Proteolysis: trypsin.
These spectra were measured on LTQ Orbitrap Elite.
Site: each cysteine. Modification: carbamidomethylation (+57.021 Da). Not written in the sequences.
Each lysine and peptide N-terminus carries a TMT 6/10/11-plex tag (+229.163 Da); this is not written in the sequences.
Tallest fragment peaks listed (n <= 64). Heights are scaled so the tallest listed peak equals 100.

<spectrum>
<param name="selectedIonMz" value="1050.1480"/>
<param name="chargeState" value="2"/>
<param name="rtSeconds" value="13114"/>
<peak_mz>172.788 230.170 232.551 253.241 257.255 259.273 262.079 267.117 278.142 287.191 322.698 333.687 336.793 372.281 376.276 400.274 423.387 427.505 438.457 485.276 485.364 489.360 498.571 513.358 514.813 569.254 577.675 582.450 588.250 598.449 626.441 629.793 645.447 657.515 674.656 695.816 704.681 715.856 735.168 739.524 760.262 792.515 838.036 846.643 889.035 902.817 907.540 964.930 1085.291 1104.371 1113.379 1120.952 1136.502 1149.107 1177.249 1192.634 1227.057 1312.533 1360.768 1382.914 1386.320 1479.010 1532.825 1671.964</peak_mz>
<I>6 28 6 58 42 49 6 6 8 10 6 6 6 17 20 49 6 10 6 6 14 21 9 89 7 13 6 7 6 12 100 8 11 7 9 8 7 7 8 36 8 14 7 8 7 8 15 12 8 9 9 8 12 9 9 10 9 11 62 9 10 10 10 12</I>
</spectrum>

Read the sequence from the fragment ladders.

With a charge of 2+, the precursor at m/z 1050.1480 amounts to 2098.281 Da as a neutral molecule.

Reading the y ions from the C-terminus, with water plus a proton (19.018) as the start:
y1 376.276: +357.258 = K(+229.16)
y2 489.360: +113.084 = L/I
y? 645.447: +156.087 = possibly R, or G + V (order not shown)
y? 792.515: +147.068 = F
y? 907.540: +115.025 = D
y? 1360.768: +453.228 = a gap, not read here
Whole peptide (MH+) minus the last y ion: 738.52 = a gap, not read here

In the b series, reading runs from the N-terminus and begins at a proton (1.007):
b1 287.191: +286.184 = G with the terminal +229.16
b2 400.274: +113.083 = L/I
b3 513.358: +113.084 = L/I
b4 626.441: +113.083 = L/I
b5 739.524: +113.083 = L/I

The steps fix GLLLL{453.228}DF{156.087}LK, where a mass stands for residues that they leave open. Any L could be I.

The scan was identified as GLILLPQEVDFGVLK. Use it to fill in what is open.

453.228 = PQEV (calculated 453.222)
156.087 = GV (calculated 156.090)
The whole peptide comes to 2098.281 Da, against 2098.281 measured.

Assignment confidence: confident, 99%
Peak labels:
376.276 → y1
489.360 → y2
645.447 → y4
792.515 → y5
907.540 → y6
1360.768 → y10
287.191 → b1
400.274 → b2
513.358 → b3
626.441 → b4
739.524 → b5
372.281 → a2
485.364 → a3
598.449 → a4
569.254 → internal PQEVD
230.170 → intact tag